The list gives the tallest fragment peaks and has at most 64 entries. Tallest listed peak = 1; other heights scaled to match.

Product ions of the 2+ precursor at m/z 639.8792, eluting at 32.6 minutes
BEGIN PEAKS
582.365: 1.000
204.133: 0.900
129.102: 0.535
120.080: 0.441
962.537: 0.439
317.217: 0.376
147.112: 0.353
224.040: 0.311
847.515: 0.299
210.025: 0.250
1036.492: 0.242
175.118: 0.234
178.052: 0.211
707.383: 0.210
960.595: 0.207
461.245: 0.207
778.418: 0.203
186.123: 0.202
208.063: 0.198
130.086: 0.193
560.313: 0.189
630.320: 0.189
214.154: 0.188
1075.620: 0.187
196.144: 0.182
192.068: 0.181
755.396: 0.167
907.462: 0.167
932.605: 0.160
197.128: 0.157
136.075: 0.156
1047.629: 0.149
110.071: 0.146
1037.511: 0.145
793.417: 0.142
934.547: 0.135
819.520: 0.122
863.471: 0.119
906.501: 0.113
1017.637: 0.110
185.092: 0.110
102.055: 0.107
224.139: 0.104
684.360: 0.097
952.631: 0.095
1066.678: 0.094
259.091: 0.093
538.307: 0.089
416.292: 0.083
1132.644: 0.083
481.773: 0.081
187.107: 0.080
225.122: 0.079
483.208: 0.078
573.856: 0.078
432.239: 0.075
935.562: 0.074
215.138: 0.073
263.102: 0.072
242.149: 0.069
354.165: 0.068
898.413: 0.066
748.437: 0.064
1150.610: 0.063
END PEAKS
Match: DPNGIRPLVIGK
Estimated confidence: 0.99
Mods: none
Molecular formula: C57H99N17O16
Mass error: -1.3 ppm
Cleavages seen: 7 of 11
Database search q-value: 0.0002
Precursor neutral mass: 1277.744 Da
Residues the ladder does not order: G4-L8
Peak assignments:
BEGIN PEAKS
582.365: 1.000 = y11^2
204.133: 0.900 = y2
129.102: 0.535 = y1-H2O
120.080: 0.441 = unknown
962.537: 0.439 = b9
317.217: 0.376 = y3
147.112: 0.353 = y1
224.040: 0.311 = unknown
847.515: 0.299 = unknown
210.025: 0.250 = unknown
1036.492: 0.242 = unknown
175.118: 0.234 = unknown
178.052: 0.211 = unknown
707.383: 0.210 = unknown
960.595: 0.207 = unknown
461.245: 0.207 = unknown
778.418: 0.203 = unknown
186.123: 0.202 = y2-H2O
208.063: 0.198 = unknown
130.086: 0.193 = y1-NH3
560.313: 0.189 = unknown
630.320: 0.189 = unknown
214.154: 0.188 = unknown
1075.620: 0.187 = b10
196.144: 0.182 = unknown
192.068: 0.181 = unknown
755.396: 0.167 = unknown
907.462: 0.167 = unknown
932.605: 0.160 = unknown
197.128: 0.157 = unknown
136.075: 0.156 = unknown
1047.629: 0.149 = a10
110.071: 0.146 = unknown
1037.511: 0.145 = unknown
793.417: 0.142 = unknown
934.547: 0.135 = a9
819.520: 0.122 = unknown
863.471: 0.119 = b8
906.501: 0.113 = unknown
1017.637: 0.110 = unknown
185.092: 0.110 = a2
102.055: 0.107 = unknown
224.139: 0.104 = unknown
684.360: 0.097 = unknown
952.631: 0.095 = y9
1066.678: 0.094 = y10
259.091: 0.093 = unknown
538.307: 0.089 = internal PNGIR
416.292: 0.083 = unknown
1132.644: 0.083 = b11
481.773: 0.081 = b9^2
187.107: 0.080 = y2-NH3
225.122: 0.079 = unknown
483.208: 0.078 = unknown
573.856: 0.078 = y11-NH3^2
432.239: 0.075 = b8^2
935.562: 0.074 = unknown
215.138: 0.073 = unknown
263.102: 0.072 = unknown
242.149: 0.069 = unknown
354.165: 0.068 = unknown
898.413: 0.066 = unknown
748.437: 0.064 = unknown
1150.610: 0.063 = unknown
END PEAKS
Likely also present: QLEEAFVSAQR/2 at m/z 639.33, with y1 175.12, b2 242.15, y4 461.25, y5 560.31, y6 707.38, y7 778.42, y8 907.46

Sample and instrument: Digestion enzyme: trypsin. These spectra were measured on Q Exactive HF.